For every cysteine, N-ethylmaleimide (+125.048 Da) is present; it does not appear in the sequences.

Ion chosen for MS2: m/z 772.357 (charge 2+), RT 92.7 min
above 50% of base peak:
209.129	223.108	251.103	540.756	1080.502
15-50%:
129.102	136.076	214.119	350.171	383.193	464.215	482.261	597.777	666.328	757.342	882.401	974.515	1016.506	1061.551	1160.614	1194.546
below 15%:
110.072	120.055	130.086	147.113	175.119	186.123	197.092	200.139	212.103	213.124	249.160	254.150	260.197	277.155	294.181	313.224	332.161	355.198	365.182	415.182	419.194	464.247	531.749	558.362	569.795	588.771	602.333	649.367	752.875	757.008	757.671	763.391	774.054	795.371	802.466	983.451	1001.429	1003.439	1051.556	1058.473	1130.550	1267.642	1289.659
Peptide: SYVNPTSEPQM[Oxidation]FK
Estimated confidence: 0.99
Bond coverage: 9 of 12
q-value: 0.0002
Source protein: Neurexin-4 (Nrx-IV, Q94887)
Species: Drosophila melanogaster
Neutral mass: 1542.699 Da
Fragment assignments:
y1-H2O: 129.102
y1-NH3: 130.086
Y immonium: 136.076
y1: 147.113
internal VN-CO: 186.123
internal NP: 212.103
internal VN: 214.119
a2: 223.108
b2: 251.103
y2-NH3: 277.155
y2: 294.181
b3-H2O: 332.161
b3: 350.171
internal PTSE: 415.182
b4: 464.215
y9-H2O++: 531.749
y9++: 540.756
y10-H2O++: 588.771
y10++: 597.777
y5-CH4SO: 602.333
y5: 666.328
y6: 795.371
y7: 882.401
y8: 983.451
y9-CH4SO: 1016.506
y9: 1080.502
y10-CH4SO: 1130.550
y10: 1194.546

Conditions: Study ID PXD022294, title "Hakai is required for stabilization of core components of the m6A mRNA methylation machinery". Taxon: Drosophila melanogaster. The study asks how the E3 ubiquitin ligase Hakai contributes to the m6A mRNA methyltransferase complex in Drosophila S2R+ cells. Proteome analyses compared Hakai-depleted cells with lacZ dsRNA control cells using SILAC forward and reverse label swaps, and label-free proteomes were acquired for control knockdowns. Sample conditions: strain: S2R+; material: cells; genotype: control knockdown (lacZ dsRNA). Proteolytic enzyme: trypsin. Spectra were acquired by HCD fragmentation; the instrument was Q Exactive Plus.